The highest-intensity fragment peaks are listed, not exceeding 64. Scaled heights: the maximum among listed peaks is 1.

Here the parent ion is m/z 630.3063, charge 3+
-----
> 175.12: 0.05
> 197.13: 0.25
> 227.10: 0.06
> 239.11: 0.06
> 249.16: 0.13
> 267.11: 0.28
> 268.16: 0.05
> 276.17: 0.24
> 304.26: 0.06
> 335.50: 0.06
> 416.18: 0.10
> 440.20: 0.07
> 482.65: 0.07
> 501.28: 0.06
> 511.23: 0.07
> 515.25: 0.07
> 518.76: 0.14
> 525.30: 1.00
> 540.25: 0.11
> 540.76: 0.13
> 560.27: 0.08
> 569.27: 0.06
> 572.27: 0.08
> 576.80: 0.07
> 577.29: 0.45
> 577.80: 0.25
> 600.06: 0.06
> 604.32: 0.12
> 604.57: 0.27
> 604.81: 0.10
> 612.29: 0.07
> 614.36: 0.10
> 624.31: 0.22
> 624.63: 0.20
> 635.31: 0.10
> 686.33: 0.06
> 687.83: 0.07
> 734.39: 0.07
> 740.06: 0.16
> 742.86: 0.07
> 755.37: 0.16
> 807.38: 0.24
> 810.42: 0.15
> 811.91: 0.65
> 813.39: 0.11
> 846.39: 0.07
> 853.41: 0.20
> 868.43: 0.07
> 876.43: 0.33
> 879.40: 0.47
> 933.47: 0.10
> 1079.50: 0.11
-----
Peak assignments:
175.12,y1
239.11,a2
267.11,b2
276.17,y2
518.76,b8++
540.25,y9++
540.76,y9++ M+1
560.27,b9-H2O++
569.27,b9++
624.31,p-H2O+++
624.63,p-NH3+++
742.86,b12++
755.37,y12++
807.38,b13++
810.42,b6
811.91,y13++
853.41,y7
876.43,y14++
1079.50,y9
Sequence: HELHRHPETAFEETR, probability 99%
PTMs: none
Intensity explained: 41%
Bonds covered: 9 of 14
Protein match: Amidohydrolase (CLOSTASPAR_05263, C0D7L6)
Position in protein: 13-27
Taxon: [Clostridium] asparagiforme
Measured neutral mass: 1887.897 Da
Residues the ladder does not order: H4-H6, P7-E8, A10-E12

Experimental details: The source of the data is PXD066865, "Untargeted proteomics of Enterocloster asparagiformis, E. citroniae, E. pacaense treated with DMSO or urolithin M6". Protein cleavage by trypsin. Instrument = Orbitrap Fusion.